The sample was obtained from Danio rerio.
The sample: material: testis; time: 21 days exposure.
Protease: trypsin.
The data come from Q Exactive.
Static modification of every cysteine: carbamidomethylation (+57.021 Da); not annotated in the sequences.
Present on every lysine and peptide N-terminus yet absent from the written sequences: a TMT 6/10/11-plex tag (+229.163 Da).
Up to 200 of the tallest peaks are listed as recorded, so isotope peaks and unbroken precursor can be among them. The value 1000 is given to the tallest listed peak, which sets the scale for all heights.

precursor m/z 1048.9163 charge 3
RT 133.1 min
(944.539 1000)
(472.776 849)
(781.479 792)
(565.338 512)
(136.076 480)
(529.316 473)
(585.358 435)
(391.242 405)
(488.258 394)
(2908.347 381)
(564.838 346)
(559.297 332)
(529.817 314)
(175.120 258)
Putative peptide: VGAGAPVYLAAVLEYLTAEILELAGNAAR
Match confidence: about even, 60%
Alternative assignments: something unlisted [about even, 40%]
Measured neutral mass: 3143.727 Da
Annotated peaks:
- 175.120: y1
- 488.258: y5
- 559.297: y6
- 585.358: b5
- 781.479: b7
- 944.539: b8
- 136.076: Y immonium